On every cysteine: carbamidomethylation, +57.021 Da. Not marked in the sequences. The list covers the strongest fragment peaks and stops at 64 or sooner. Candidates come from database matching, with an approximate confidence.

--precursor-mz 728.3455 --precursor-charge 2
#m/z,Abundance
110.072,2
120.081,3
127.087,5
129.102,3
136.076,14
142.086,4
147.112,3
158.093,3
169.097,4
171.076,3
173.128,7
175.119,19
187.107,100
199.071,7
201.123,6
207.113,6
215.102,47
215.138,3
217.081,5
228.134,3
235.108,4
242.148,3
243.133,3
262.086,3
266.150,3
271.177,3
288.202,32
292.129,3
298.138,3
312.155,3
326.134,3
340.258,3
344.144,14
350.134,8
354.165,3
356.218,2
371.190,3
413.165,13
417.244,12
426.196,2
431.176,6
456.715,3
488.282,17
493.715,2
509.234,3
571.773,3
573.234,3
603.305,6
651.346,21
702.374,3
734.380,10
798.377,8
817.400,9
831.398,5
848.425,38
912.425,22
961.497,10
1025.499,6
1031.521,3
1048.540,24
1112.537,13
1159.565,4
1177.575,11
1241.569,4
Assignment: DVESLNM(ox)YAELR (99%)
Mods: oxidation on M7
Elemental formula: C61H98N16O23S
Calculated mass: 1454.6711 Da
Observed mass: 1454.676 Da
Peaks accounted for: 136.08: immonium Y | 158.09: y(1)-NH3 | 173.13: internal SL-CO | 175.12: y(1) | 187.11: a(2) | 199.07: internal ES-H2O | 201.12: internal SL | 207.11: internal YA-CO | 215.10: b(2) | 215.14: internal EL-CO | 217.08: internal ES | 228.13: internal LN | 235.11: internal YA | 243.13: internal EL | 262.09: internal NM(ox) | 271.18: y(2)-NH3 | 288.20: y(2) | 326.13: b(3)-H2O | 344.14: b(3) | 413.17: b(4)-H2O | 417.24: y(3) | 431.18: b(4) | 456.72: y(7)++ | 488.28: y(4) | 651.35: y(5) | 734.38: y(6)-CH4SO | 798.38: y(6) | 848.43: y(7)-CH4SO | 912.43: y(7) | 1025.50: y(8) | 1048.54: y(9)-CH4SO | 1112.54: y(9) | 1177.58: y(10)-CH4SO | 1241.57: y(10)

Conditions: Peptides were generated by digestion with trypsin. Mass spectrometer Q Exactive, fragmentation HCD.